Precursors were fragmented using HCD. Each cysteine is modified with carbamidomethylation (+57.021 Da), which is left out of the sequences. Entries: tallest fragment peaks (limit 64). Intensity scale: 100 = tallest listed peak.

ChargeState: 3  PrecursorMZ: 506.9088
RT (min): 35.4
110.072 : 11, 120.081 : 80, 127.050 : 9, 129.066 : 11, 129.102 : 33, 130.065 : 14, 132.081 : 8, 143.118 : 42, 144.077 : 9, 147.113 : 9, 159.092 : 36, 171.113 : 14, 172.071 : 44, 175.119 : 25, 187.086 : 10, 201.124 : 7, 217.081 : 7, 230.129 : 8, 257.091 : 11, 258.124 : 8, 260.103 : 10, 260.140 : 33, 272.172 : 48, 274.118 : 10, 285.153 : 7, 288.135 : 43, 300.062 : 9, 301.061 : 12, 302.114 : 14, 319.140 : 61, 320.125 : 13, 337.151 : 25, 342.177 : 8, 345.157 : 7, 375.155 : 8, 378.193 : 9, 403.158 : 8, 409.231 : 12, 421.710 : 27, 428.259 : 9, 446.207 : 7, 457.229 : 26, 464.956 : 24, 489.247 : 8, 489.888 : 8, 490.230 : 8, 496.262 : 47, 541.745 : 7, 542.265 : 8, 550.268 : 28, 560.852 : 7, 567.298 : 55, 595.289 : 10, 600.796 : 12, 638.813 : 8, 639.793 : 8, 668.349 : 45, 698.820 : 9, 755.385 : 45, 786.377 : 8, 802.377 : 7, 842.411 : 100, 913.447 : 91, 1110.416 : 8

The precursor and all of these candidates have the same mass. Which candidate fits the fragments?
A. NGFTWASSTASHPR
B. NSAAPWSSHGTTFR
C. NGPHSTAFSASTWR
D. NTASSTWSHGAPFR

The answer is A. In terms of matched b and y ions, the counts are 16 for A, 1 for B, 2 for C and 1 for D.

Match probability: 99%
Interpreted peaks: 110.072 = imm. H | 120.081 = imm. F | 144.077 = a2 | 159.092 = imm. W | 172.071 = b2 | 175.119 = y1 | 230.129 = int. WA-CO | 258.124 = int. WA | 260.140 = int. TW-CO | 272.172 = y2 | 288.135 = int. TW | 302.114 = b3-NH3 | 319.140 = b3 | 345.157 = int. WAS | 378.193 = y7++ | 403.158 = b4-NH3 | 409.231 = y3 | 421.710 = y8++ | 457.229 = y9++ | 496.262 = y4 | 550.268 = y10++ | 567.298 = y5 | 600.796 = y11++ | 668.349 = y6 | 755.385 = y7 | 842.411 = y8 | 913.447 = y9